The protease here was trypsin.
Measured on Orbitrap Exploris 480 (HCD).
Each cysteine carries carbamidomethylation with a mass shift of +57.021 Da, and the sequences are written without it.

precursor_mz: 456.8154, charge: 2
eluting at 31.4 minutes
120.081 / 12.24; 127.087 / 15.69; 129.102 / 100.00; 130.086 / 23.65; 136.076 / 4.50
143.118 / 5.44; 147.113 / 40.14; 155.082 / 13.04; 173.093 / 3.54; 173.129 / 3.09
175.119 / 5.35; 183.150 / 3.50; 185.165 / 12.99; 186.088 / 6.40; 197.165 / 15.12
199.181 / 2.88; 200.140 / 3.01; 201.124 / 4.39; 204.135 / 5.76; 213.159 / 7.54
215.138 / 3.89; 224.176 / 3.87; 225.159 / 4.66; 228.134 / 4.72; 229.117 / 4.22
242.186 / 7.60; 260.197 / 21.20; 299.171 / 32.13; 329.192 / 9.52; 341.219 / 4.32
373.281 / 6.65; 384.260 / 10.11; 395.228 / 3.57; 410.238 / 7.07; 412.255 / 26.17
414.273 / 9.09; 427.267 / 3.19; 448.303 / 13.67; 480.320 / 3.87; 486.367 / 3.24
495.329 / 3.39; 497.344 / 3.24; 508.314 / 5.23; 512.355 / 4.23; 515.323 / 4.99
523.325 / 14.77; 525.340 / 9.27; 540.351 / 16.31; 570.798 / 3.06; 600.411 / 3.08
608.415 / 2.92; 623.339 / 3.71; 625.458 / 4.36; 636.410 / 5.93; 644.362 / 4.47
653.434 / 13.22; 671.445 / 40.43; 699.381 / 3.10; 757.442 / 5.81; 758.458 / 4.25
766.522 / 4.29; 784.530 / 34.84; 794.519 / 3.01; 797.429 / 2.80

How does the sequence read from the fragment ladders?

The precursor m/z of 456.8154 at charge 2+ translates to a neutral mass of 911.616 Da.

In the y series, reading runs from the C-terminus and begins at water plus a proton (19.018):
y1 147.113: +128.095 = K
y2 260.197: +113.084 = L/I
y3 373.281: +113.084 = L/I
y4 486.367: +113.086 = L/I
y5 600.411: +114.044 = N
y6 671.445: +71.034 = A
y7 784.530: +113.085 = L/I
End of the y ladder to MH+: 128.09 = K

Reading from the N-terminal end, the b series starts at a proton (1.007):
b2 242.186: +241.179 = a gap that fits K + L/I (order open)
b4 427.267: +185.081 = a gap that fits A + N, or G + Q (order open)
b5 540.351: +113.084 = L/I
b6 653.434: +113.083 = L/I
b7 766.522: +113.088 = L/I
Mass difference, last b ion to MH+ minus H2O: 128.09 = K

So the match is KLANLILK, and its mass works out to 911.617 Da. Telling L from I takes more than these masses.

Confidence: high, 99%
Identified fragments: 129.10 = y1-H2O, 130.09 = y1-NH3, 147.11 = y1, 186.09 = internal-AN, 200.14 = internal-NL-CO, 224.18 = b2-H2O, 225.16 = b2-NH3, 228.13 = internal-NL, 242.19 = b2, 260.20 = y2, 299.17 = internal-LAN, 341.22 = internal-NLI, 373.28 = y3, 410.24 = b4-NH3, 412.26 = internal-LANL, 427.27 = b4, 448.30 = p-NH3²⁺, 486.37 = y4, 512.36 = a5, 523.33 = b5-NH3, 540.35 = b5, 600.41 = y5, 636.41 = b6-NH3, 653.43 = b6, 671.45 = y6, 766.52 = b7, 784.53 = y7
Probable second peptide in the scan: GPLETPIGK, charge 2, m/z 456.26; its peaks: 155.08 = b2, 204.14 = y2, 414.27 = y4, 515.32 = y5, 644.36 = y6, 757.44 = y7